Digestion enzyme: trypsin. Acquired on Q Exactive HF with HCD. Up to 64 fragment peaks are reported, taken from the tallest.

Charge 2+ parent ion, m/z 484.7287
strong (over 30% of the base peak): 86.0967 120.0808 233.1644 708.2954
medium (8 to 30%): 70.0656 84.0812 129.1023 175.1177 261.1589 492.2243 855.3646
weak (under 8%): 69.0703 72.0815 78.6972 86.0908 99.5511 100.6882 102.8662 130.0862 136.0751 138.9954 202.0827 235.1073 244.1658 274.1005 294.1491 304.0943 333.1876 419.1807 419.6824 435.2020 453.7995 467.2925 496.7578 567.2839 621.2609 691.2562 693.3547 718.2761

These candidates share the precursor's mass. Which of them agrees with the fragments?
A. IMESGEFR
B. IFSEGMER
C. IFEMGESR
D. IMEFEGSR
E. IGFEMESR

B. b and y ions matched to peaks: 2 for A, 7 for B, 4 for C, 2 for D and 2 for E.

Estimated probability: 99%
Annotation: 175.1177 = y(1); 435.2020 = y(3); 492.2243 = y(4); 621.2609 = y(5); 708.2954 = y(6); 855.3646 = y(7); 261.1589 = b(2); 419.1807 = y(7)-H2O++; 233.1644 = a(2); 235.1073 = FS internal; 274.1005 = SEG internal; 86.0967 = L/I immonium; 120.0808 = F immonium; 419.6824 = y(7)-H2O++ iso1